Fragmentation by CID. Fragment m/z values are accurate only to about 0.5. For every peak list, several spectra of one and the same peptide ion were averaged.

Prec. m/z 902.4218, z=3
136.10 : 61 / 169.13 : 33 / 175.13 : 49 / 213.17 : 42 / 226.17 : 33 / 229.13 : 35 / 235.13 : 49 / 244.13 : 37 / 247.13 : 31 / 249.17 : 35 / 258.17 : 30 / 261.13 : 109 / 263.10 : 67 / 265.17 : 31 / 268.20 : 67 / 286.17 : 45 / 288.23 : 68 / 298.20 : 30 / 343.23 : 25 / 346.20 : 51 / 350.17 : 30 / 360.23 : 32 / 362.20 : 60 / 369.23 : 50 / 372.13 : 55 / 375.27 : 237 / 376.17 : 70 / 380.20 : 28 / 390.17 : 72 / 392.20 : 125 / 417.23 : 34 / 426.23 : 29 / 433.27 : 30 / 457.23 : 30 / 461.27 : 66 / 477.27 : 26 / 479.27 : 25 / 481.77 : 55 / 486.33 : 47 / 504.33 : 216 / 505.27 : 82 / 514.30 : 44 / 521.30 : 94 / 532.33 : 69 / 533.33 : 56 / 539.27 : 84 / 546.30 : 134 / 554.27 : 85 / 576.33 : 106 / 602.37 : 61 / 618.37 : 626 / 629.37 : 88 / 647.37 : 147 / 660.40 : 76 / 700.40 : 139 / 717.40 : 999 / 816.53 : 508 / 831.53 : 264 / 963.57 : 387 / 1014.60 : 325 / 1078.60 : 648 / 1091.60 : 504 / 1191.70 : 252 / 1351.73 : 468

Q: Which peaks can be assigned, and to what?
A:
  175.13 y1
  288.23 y2
  375.27 y3
  504.33 y4
  618.37 y5
  717.40 y6
  816.53 y7
  963.57 y8
  1078.60 y9
  1191.70 y10
  169.13 b2
  268.20 b3
  369.23 b4
  532.33 b5
  647.37 b6
  831.53 b8
  1091.60 b10
  546.30 b10++
  1351.73 b12
  486.33 y4-H2O
  514.30 b5-H2O
  629.37 b6-H2O
  700.40 b7-H2O or y6-NH3
  136.10 Y immonium
  376.17 y3 13C
  505.27 y4 13C

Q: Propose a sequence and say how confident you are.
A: APVTYDALMEMEYLDM[Oxidation]VVNESLR (0.99)

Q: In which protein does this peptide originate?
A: Cytochrome P450 3A18 (Cyp3a18, Q64581), residues 343 to 365.

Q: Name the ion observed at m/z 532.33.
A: The ion observed at m/z 532.33 is b5. It represents the first 5 residues (APVTY), charge 1+.

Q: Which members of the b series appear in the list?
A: b2, b3, b4, b5, b6, b8, b10 and b12.